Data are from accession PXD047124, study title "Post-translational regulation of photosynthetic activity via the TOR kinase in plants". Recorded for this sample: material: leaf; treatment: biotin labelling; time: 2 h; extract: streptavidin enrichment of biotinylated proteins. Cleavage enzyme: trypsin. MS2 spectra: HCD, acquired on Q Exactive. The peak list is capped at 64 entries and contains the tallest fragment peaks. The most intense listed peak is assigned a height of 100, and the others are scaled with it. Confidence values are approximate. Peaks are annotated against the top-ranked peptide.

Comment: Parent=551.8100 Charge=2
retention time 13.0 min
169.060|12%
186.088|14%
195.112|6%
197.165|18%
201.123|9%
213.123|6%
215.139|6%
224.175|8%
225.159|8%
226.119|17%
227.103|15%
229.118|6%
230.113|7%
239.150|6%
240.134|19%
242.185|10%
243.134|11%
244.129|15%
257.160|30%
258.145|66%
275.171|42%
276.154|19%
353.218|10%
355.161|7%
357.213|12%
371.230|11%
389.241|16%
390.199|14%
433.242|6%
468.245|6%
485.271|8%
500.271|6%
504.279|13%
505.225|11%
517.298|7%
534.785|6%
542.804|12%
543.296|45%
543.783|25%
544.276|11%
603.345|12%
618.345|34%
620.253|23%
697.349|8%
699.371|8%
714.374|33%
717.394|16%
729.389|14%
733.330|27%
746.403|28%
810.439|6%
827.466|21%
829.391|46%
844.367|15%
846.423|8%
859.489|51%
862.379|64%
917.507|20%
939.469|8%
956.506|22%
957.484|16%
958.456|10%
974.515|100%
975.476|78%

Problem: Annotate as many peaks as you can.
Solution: 276.15 y2+ +EK | 389.24 y3+ +L | 517.30 y4+ +Q | 618.35 y5+ +T | 746.40 y6+ +Q | 859.49 y7+ +I | 974.52 y8+ +D | 244.13 b2+ +KD | 357.21 b3+ +I | 485.27 b4+ +Q | 714.37 b6+ +TQ | 827.47 b7+ +L | 956.51 b8+ +E | 258.15 y2-H2O+ | 371.23 y3-H2O+ | 500.27 y4-NH3+ | 957.48 y8-NH3+ | 226.12 b2-H2O+ | 227.10 b2-NH3+ | 468.25 b4-NH3+ | 697.35 b6-NH3+ | 810.44 b7-NH3+ | 542.80 parent-H2O++ | 543.30 parent-NH3++ | 201.12 int(DI-CO) | 215.14 int(LE-CO) | 229.12 int(DI) | 230.11 int(QT) | 243.13 int(LE)

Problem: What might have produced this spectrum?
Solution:
1. KDIQTQLEK (99%)

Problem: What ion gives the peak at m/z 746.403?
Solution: The peak at m/z 746.403 is y6+: the last 6 residues (QTQLEK), charge 1+.

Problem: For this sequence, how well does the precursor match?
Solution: Taking 551.8088 as the calculated m/z, the error equals +2.2 ppm.

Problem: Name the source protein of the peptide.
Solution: 60S ribosomal protein L3 (LOC104234946, A0A1U7XIX1, Nicotiana sylvestris), residues 144 to 152; number of other genes with the same peptide: 1.